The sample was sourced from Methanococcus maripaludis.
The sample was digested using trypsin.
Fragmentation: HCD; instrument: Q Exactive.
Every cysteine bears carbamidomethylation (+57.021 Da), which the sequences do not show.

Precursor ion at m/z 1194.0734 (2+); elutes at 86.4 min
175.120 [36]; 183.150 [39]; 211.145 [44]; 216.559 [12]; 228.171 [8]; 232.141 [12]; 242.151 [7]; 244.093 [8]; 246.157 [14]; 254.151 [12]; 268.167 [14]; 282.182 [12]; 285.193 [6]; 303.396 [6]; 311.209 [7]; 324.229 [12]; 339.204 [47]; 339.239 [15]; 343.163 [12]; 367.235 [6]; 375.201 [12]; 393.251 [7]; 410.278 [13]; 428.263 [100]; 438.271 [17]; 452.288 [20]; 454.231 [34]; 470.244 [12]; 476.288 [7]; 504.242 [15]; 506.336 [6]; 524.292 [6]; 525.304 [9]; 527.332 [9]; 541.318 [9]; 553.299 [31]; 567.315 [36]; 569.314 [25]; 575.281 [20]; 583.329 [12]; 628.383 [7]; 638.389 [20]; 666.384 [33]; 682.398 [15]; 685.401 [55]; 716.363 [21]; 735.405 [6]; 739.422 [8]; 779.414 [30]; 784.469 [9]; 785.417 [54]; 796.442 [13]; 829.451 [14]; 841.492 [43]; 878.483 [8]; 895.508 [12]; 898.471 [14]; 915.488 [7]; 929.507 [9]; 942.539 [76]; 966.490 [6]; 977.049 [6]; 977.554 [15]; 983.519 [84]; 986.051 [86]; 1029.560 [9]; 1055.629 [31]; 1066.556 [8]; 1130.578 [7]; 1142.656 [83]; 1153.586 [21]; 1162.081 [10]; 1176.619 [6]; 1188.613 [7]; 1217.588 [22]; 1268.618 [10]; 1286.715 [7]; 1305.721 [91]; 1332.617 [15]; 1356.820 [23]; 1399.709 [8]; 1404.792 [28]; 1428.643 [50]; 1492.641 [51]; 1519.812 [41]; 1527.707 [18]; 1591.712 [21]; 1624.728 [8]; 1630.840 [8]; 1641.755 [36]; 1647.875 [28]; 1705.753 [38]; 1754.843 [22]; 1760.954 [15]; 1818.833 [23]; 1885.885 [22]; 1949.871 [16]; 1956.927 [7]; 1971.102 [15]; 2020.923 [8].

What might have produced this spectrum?
  VGPLAMLNVCDSM[+15.9949]PTPLAEEAR, probability 0.99

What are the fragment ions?
983.519: y9, 785.417: y7, 1492.641: y13, 1428.643: y13-CH4SO, 339.204: internal-GPLA, 1705.753: y15, 1641.755: y15-CH4SO, 175.120: y1, 779.414: b8-NH3, 569.314: b6, 1818.833: y16, 1217.588: y11, 1754.843: y16-CH4SO, 1885.885: y17-CH4SO, 1153.586: y11-CH4SO, 1591.712: y14, 575.281: y5, 1527.707: y14-CH4SO, 438.271: b5, 1949.871: y17, 339.239: a4, 504.242: y4, 682.398: b7, 1332.617: y12, 268.167: internal-GPL, 246.157: y2, 410.278: a5, 796.442: b8, 895.508: b9, 375.201: y3, 282.182: internal-PLA, 254.151: b3, 1162.081: precursor-CH4SO 2+, 1268.618: y12-CH4SO, 541.318: a6, 2020.923: y18, 1066.556: y10-CH4SO, 878.483: b9-NH3, 1956.927: y18-CH4SO, 367.235: b4, 966.490: y9-NH3

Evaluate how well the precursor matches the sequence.
Theory gives m/z 1194.0738; the error is then -0.4 ppm.

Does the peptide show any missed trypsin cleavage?
No site was missed.

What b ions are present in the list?
b3, b4, b5, b6, b7, b8 and b9.